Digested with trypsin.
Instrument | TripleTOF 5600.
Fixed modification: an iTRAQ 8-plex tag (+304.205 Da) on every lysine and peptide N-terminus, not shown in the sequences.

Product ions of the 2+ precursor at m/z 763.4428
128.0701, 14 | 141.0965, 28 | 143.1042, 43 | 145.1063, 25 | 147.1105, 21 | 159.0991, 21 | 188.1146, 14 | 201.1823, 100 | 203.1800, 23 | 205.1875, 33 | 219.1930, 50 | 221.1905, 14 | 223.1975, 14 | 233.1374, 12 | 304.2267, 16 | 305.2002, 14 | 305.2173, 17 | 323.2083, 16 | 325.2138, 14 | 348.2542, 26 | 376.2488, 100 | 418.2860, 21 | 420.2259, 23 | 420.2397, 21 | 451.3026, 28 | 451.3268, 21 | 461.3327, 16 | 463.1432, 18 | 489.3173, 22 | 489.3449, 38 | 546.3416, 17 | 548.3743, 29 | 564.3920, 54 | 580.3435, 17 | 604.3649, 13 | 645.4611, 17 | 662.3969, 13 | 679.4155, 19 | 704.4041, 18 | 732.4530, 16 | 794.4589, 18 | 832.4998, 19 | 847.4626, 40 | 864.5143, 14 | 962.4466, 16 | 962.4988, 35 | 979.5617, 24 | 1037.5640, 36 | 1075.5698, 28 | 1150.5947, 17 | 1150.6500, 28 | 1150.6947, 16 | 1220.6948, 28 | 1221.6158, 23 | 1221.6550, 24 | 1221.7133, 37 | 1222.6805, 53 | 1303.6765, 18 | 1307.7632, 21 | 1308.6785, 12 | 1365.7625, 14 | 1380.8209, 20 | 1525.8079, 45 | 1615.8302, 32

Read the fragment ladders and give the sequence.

The precursor has m/z 763.4428 and charge 2+, which gives a neutral mass of 1524.871 Da.

y ladder, starting at 19.018 for water plus a proton, read from the C-terminus:
y1 451.3268: +432.3090 = K(+304.21)
y2 564.3920: +113.0652 = L/I
y3 679.4155: +115.0235 = D
y4 794.4589: +115.0434 = D
y6 1037.5640: +243.1051 = a gap consistent with D + Q, or E + N, or G + W
y7 1150.6500: +113.0860 = L/I
Final y -> MH+: 375.23 = A with the terminal +304.21

Starting from a proton (1.007), the b series reads from the N-terminus:
b1 376.2488: +375.2415 = A with the terminal +304.21
b2 489.3449: +113.0961 = L/I
b4 732.4530: +243.1081 = a gap consistent with G + W
b5 847.4626: +115.0096 = D
b6 962.4988: +115.0362 = D
b7 1075.5698: +113.0710 = L/I
What is left from the last b ion to MH+ less water: 432.30 = K(+304.21)

The steps fix AL[gap 243.1081]DDLK, where a mass stands for residues that they leave open. Leu and Ile weigh the same, so both are written L.

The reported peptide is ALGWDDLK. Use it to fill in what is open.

Gap 243.1081 -> GW (243.101)
Its calculated mass is 1524.876 Da, and the precursor gives 1524.871.

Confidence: confident, 99%
Assigned peaks: 305.22 whole tag; 348.25 a1; 376.25 b1; 451.33 y1; 461.33 a2; 489.34 b2; 546.34 b3; 564.39 y2; 662.40 y3-NH3; 679.42 y3; 732.45 b4; 794.46 y4; 847.46 b5; 962.50 b6; 1037.56 y6; 1075.57 b7; 1150.65 y7